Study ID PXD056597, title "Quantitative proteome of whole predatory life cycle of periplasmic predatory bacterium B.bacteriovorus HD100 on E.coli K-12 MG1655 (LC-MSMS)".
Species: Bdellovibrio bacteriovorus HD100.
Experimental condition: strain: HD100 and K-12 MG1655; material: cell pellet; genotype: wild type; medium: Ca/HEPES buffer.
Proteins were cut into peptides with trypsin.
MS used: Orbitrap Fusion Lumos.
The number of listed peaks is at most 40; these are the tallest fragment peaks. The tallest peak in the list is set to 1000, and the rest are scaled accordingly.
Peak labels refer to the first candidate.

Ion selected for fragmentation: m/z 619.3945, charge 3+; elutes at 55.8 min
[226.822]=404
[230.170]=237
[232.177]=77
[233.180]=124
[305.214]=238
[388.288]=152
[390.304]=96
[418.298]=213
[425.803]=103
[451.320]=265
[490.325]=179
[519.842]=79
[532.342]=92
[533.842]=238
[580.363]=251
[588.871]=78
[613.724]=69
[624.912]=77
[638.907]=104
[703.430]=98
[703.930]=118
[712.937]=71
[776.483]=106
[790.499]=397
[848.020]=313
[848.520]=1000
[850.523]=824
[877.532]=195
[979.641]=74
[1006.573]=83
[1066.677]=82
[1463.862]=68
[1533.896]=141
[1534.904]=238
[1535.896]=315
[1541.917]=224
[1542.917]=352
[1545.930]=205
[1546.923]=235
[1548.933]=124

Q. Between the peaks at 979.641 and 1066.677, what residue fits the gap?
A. A residue mass of 87.032, that of serine (S), matches the observed gap of 87.036.

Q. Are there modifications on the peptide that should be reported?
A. Yes, modified as follows: a TMTpro tag on the N-terminus, a TMTpro tag on K2 and a TMTpro tag on K8.

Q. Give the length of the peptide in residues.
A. It has 8 residues.

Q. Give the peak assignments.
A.
451.320	y(1) +K[TMTpro]
580.363	y(2) +E
790.499	y(4) +PI
877.532	y(5) +S
1006.573	y(6) +E
418.298	b(1) +[TMTpro]-L
425.803	b(2)^2 +K[TMTpro]
979.641	b(3) +E
490.325	b(3)^2
1066.677	b(4) +S
533.842	b(4)^2
638.907	b(6)^2 +PI
703.430	b(7)^2 +E
390.304	a(1)
613.724	p-NH3^3
305.214	intact tag
703.930	b(7)^2 M+1

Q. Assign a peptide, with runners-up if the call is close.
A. [TMTpro]-LK[TMTpro]ESPIEK[TMTpro]
Reliability: very high, 99%